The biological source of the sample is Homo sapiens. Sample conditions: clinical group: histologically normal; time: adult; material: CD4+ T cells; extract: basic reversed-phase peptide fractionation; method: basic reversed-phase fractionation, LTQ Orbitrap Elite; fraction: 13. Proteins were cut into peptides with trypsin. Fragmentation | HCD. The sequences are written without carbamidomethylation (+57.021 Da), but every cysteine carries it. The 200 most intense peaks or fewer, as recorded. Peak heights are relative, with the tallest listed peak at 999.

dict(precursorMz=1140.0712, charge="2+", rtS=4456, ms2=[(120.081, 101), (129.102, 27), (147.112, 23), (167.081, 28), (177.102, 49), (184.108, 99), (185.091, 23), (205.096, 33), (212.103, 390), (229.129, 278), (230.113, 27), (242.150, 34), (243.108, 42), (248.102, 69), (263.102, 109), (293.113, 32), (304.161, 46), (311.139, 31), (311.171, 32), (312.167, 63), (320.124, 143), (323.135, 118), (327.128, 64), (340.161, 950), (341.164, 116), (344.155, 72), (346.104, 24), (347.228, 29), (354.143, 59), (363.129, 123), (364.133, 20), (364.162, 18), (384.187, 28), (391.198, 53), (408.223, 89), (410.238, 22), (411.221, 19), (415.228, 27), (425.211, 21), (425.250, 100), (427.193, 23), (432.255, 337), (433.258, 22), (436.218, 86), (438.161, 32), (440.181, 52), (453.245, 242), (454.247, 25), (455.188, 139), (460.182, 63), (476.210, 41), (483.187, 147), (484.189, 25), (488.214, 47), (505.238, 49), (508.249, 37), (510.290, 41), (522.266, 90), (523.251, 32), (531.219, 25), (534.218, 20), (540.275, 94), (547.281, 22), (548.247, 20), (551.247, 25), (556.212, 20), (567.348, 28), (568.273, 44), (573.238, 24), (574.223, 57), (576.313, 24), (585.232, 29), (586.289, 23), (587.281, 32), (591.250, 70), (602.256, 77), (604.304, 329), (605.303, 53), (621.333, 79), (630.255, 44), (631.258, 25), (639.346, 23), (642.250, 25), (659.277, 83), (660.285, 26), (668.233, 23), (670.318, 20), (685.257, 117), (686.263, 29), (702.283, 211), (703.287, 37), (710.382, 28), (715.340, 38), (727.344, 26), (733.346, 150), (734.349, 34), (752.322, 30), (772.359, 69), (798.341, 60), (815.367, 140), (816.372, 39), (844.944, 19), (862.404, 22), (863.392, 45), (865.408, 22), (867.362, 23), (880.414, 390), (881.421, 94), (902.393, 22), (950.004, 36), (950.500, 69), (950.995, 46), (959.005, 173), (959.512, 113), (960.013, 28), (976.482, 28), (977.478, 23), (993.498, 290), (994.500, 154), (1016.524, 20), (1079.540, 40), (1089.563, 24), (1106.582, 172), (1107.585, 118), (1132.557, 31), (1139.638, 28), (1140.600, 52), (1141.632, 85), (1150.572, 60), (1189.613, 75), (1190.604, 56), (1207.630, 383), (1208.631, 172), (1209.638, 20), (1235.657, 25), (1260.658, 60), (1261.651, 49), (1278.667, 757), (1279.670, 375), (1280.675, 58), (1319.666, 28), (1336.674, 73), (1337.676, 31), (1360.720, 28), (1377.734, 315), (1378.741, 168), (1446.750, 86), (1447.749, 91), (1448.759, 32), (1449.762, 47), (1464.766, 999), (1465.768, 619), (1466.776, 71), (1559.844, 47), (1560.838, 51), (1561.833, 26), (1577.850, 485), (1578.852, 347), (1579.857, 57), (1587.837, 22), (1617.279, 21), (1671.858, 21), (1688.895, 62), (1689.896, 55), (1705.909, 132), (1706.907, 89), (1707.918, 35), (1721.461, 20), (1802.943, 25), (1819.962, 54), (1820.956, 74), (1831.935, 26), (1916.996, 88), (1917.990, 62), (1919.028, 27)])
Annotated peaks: 147.112 (y1 +K), 432.255 (y3 +RE), 547.281 (y4 +D), 604.304 (y5 +G), 733.346 (y6 +E), 880.414 (y7 +F), 993.498 (y8 +L), 1106.582 (y9 +L), 1207.630 (y10 +T), 1278.667 (y11 +A), 1377.734 (y12 +V), 1464.766 (y13 +S), 1577.850 (y14 +L), 1705.909 (y15 +Q), 1819.962 (y16 +N), 1916.996 (y17 +P), 959.005 (y17 2+), 1016.524 (y18 2+ +D), 248.102 (b2 +[Carbamyl]-GF), 363.129 (b3 +D), 460.182 (b4 +P), 574.223 (b5 +N), 702.283 (b6 +Q), 815.367 (b7 +L), 902.393 (b8 +S), 129.102 (y1-H2O), 415.228 (y3-NH3), 586.289 (y5-H2O), 587.281 (y5-NH3), 715.340 (y6-H2O), 862.404 (y7-H2O), 863.392 (y7-NH3), 1089.563 (y9-NH3), 1189.613 (y10-H2O), 1260.658 (y11-H2O), 1360.720 (y12-NH3), 1446.750 (y13-H2O), 1447.749 (y13-NH3), 1559.844 (y14-H2O), 1688.895 (y15-NH3), 844.944 (y15-NH3 2+), 950.004 (y17-H2O 2+), 950.500 (y17-NH3 2+), 556.212 (b5-H2O), 685.257 (b6-NH3), 798.341 (b7-NH3), 184.108 (internal-PN-CO), 212.103 (internal-PN), 242.150 (internal-QL), 243.108 (internal-NQ), 263.102 (internal-FD), 327.128 (internal-DPN), 340.161 (internal-PNQ), 453.245 (internal-PNQL), 455.188 (internal-DPNQ), 540.275 (internal-PNQLS), 639.346 (internal-PNQLSV), 120.081 (imm(F)), 341.164 (internal-PNQ 13C), 364.133 (b3 13C), 433.258 (y3 13C), 454.247 (internal-PNQL 13C), 605.303 (y5 13C), 686.263 (b6-NH3 13C), 703.287 (b6 13C), 734.349 (y6 13C), 816.372 (b7 13C), 881.421 (y7 13C), 950.995 (y17-NH3 2+ 13C), 959.512 (y17 2+ 13C), 960.013 (y17 2+ 13C2), 994.500 (y8 13C), 1107.585 (y9 13C), 1208.631 (y10 13C), 1209.638 (y10 13C2), 1279.670 (y11 13C), 1280.675 (y11 13C2), 1378.741 (y12 13C), 1448.759 (y13-NH3 13C), 1449.762 (y13-NH3 13C2), 1465.768 (y13 13C), 1466.776 (y13 13C2), 1560.838 (y14-H2O 13C), 1561.833 (y14-H2O 13C2), 1578.852 (y14 13C), 1579.857 (y14 13C2), 1689.896 (y15-NH3 13C), 1706.907 (y15 13C), 1707.918 (y15 13C2), 1820.956 (y16 13C), 1917.990 (y17 13C)
Plausible peptides:
* [Carbamyl]-GFDPNQLSVATLLFEGDREK | 99%
Mods: carbamylation on the N-terminus; Elemental formula: C100H155N27O34; Explained intensity: 76%; Backbone bonds with an ion: 17 of 19; From protein: Alkyldihydroxyacetonephosphate synthase, peroxisomal (AGPS, O00116); Protein positions: 457-476; Taxon: Homo sapiens; Measured neutral mass: 2278.128 Da; Residues the ladder does not order: G1-F2, R18-E19